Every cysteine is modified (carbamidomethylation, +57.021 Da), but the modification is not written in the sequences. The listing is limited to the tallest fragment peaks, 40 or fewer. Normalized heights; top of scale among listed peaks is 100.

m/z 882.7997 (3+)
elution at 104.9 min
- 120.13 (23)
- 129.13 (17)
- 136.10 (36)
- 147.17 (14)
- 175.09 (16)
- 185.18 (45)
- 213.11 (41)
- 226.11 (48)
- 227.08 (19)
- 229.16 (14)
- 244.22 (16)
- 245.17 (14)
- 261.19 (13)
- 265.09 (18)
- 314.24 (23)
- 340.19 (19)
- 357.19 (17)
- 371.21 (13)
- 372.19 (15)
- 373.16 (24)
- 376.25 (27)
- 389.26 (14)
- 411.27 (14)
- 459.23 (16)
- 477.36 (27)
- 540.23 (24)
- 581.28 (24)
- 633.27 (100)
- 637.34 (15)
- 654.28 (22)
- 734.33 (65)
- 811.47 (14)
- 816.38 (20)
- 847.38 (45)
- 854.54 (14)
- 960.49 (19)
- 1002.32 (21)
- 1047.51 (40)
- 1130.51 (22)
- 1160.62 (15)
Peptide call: VLYTPEIAENPQMLSLLTPFQNK 0.99
Mass error: -0.1 ppm
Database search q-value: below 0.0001
Neutral mass: 2645.377 Da
Order taken from the database: V1-L2, P5-I7, A8-N10, P11-M13, P19-F20
Ions assigned:
633.27	y5
734.33	y6
185.18	a2
847.38	y7
213.11	b2
1047.51	y9
136.10	Imm-Y
376.25	b3
477.36	b4
120.13	Imm-F
1130.51	b10
816.38	b7
960.49	y8
129.13	y1-H2O
459.23	b4-H2O
1160.62	y10
637.34	y11-H2O++
372.19	y3-NH3
147.17	y1
389.26	y3
371.21	y3-H2O
261.19	y2

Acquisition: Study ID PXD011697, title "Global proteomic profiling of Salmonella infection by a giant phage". Sample from Salmonella phage SPN3US. Digestion was done with trypsin. Spectra from Orbitrap Fusion Lumos. The fragment scans are low resolution (about ±0.5 m/z).